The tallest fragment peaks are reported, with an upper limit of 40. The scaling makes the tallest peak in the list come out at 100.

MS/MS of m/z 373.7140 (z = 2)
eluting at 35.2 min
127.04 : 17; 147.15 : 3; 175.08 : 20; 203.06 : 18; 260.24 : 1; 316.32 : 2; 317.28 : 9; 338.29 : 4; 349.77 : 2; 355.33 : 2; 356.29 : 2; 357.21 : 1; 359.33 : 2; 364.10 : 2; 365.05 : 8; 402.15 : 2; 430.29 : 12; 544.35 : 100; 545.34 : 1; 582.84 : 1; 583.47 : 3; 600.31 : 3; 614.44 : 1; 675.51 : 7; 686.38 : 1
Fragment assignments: 147.15: y1 +K, 260.24: y2 +L, 317.28: y3 +G, 544.35: y5 +NI, 675.51: y6 +M, 338.29: y6 2+, 203.06: b2 +AM, 600.31: b6, 583.47: b6-NH3, 175.08: a2, 430.29: y4 or b4, 545.34: y5 isotope
Candidate: AMNIGLK
How sure: 50%
Other candidates: AMNLGLK, 50%
Neutral mass: 745.413 Da

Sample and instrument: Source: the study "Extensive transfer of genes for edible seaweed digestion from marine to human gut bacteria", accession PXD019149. Sample origin: Bacteroides thetaiotaomicron. Sample conditions: strain: 3731. The digesting enzyme was trypsin. Setup: LTQ Orbitrap Classic, CID. Expect fragment mass errors of up to 0.5 m/z.